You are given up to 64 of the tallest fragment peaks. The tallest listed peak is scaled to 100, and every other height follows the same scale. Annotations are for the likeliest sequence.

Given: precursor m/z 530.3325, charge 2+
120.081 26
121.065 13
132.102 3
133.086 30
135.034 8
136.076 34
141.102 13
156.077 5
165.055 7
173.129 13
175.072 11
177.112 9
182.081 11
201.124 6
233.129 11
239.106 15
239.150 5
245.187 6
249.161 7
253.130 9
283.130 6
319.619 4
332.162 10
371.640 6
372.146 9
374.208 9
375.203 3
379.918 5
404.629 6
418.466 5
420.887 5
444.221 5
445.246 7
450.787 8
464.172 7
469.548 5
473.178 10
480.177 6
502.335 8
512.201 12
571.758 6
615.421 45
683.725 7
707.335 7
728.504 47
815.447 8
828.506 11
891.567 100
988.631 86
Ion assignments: 132.102 = y1, 136.076 = imm(Y), 141.102 = a2, 245.187 = y2, 332.162 = b3, 374.208 = int. PYL, 445.246 = b4, 502.335 = y4, 615.421 = y5, 728.504 = y6, 891.567 = y7
Matches:
* APYLLRTLL, probability 99%
Calculated monoisotopic mass: 1058.6488 Da
Bonds covered: 6 of 8
Source protein: Transmembrane protein 102 (TMEM102, Q8N9M5)
Location: 404-412
Organism: Homo sapiens
Observed mass: 1058.650 Da
Stretches of unproven order: A1-P2, R6-T7

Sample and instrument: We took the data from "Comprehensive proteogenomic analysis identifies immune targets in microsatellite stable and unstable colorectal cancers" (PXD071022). Taxonomy: Homo sapiens. Sample details: material: primary tumor tissue (colon); clinical group: colorectal adenocarcinoma; extract: HLA class I peptides (W6/32 immunoprecipitation). Take into account that no protease digestion was applied to these peptides. Tandem mass spectra were obtained on Orbitrap Ascend.